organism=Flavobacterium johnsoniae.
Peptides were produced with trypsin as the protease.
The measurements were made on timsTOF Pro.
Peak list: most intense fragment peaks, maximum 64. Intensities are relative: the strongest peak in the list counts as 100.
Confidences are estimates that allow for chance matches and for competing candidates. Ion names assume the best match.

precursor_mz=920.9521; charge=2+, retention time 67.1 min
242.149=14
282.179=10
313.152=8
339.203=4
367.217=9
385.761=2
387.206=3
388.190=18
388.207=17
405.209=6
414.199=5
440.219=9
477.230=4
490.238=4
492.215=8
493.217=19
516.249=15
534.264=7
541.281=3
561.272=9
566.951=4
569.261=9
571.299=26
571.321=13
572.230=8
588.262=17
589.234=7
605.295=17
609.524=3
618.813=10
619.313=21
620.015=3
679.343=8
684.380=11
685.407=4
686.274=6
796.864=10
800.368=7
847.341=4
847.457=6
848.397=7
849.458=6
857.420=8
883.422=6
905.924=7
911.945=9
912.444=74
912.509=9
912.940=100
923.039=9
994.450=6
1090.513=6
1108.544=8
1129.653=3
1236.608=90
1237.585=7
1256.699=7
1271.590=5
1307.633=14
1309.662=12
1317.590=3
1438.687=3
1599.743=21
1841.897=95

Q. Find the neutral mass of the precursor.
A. 1839.890 Da, found by subtracting 1.00728 from the m/z and multiplying the difference by 2.

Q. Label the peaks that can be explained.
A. 571.299 y4+, 684.380 y5+ +L, 847.457 y6+ +Y, 1236.608 y9+ +PEY, 618.813 y9++, 1307.633 y10+ +A, 1599.743 y12+ +YE, 800.368 y12++, 242.149 b2+ +QI, 405.209 b3+ +Y, 534.264 b4+ +E, 605.295 b5+ +A, 994.450 b8+ +PEY, 561.272 y8-H2O++, 848.397 y13-NH3++, 387.206 b3-H2O+, 388.190 b3-NH3+, 516.249 b4-H2O+, 588.262 b5-NH3+, 1438.687 b11-H2O+, 911.945 prec-H2O++, 912.444 prec-NH3++, 440.219 YYL internal, 477.230 IYEA internal, 569.261 EYYL internal, 912.940 prec-NH3++ M+1

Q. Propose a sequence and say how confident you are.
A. QIYEAPEYYLWTHK
Est. probability: 0.99

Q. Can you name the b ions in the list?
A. b2, b3, b4, b5 and b8.

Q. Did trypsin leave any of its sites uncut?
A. None were missed.